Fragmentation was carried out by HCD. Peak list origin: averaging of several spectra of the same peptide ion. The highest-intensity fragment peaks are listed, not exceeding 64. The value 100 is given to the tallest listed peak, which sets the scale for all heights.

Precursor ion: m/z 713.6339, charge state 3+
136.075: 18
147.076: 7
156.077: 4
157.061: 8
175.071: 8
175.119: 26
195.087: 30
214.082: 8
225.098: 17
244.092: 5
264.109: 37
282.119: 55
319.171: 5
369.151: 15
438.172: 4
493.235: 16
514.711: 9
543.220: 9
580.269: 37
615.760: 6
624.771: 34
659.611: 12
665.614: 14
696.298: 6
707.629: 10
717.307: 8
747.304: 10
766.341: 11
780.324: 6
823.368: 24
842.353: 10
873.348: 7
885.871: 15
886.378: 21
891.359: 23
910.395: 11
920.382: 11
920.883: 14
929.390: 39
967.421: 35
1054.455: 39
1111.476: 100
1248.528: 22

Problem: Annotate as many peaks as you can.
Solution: 136.08 = imm(Y); 147.08 = int. SS-CO; 157.06 = int. SS-H2O; 175.07 = int. SS; 175.12 = y1; 195.09 = int. GH; 225.10 = int. HS; 264.11 = b3-H2O; 282.12 = b3; 319.17 = y3; 369.15 = b4; 438.17 = b5-H2O; 493.24 = y5; 514.71 = b10(2+); 543.22 = b6; 580.27 = y6; 615.76 = y13-H2O(2+); 624.77 = y13(2+); 665.61 = y20(3+); 707.63 = p-H2O(3+); 717.31 = y15(2+); 766.34 = y7; 780.32 = b16(2+); 823.37 = y8; 842.35 = y17(2+); 873.35 = b9-H2O; 885.87 = y18(2+); 886.38 = y18(2+) iso1; 891.36 = b9; 910.40 = y9; 920.38 = y19-H2O(2+); 920.88 = y19-NH3(2+); 929.39 = y19(2+); 967.42 = y10; 1054.46 = y11; 1111.48 = y12; 1248.53 = y13

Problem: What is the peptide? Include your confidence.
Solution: SGHSSSYGQHGSGSGWSSSSGR (99%)